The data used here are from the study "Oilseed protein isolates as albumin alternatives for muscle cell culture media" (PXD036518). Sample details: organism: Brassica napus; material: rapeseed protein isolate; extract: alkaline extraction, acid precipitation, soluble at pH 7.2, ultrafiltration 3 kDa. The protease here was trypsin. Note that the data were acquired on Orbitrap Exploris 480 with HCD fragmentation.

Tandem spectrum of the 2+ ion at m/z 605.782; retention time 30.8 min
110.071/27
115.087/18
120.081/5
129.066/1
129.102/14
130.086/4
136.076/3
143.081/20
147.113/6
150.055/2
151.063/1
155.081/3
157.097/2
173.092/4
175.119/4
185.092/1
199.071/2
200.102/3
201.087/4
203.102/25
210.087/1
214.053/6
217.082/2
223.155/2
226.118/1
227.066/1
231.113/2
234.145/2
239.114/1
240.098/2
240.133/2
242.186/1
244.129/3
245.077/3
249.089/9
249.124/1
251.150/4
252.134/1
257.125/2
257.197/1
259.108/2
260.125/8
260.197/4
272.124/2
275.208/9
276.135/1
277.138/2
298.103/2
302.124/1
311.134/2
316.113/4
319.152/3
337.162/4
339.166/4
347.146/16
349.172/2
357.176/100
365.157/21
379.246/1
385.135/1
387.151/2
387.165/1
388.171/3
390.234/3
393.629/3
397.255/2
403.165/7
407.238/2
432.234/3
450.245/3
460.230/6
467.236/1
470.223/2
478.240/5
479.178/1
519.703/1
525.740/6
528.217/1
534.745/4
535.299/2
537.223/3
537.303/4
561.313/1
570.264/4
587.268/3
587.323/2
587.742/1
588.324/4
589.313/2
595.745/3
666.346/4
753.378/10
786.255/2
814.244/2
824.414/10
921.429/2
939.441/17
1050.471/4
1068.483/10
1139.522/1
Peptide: AAEDASEFDKK
Conf.: very strong, 99%
Modifications: none | Share of listed intensity explained: 32% | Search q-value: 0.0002 | Measured neutral mass: 1209.549 Da | Order taken from the database: none
Fragment matches:
* 147.11 = y1
* 275.21 = y2
* 390.23 = y3
* 537.30 = y4
* 666.35 = y5
* 753.38 = y6
* 824.41 = y7
* 939.44 = y8
* 470.22 = y8++
* 1068.48 = y9
* 534.75 = y9++
* 1139.52 = y10
* 570.26 = y10++
* 143.08 = b2
* 272.12 = b3
* 387.15 = b4
* 129.10 = y1-H2O
* 130.09 = y1-NH3
* 257.20 = y2-H2O
* 921.43 = y8-H2O
* 1050.47 = y9-H2O
* 525.74 = y9-H2O++
* 115.09 = a2
* 244.13 = a3
* 298.10 = internal AED-H2O
* 316.11 = internal AED
* 479.18 = internal SEFD
* 120.08 = imm(F)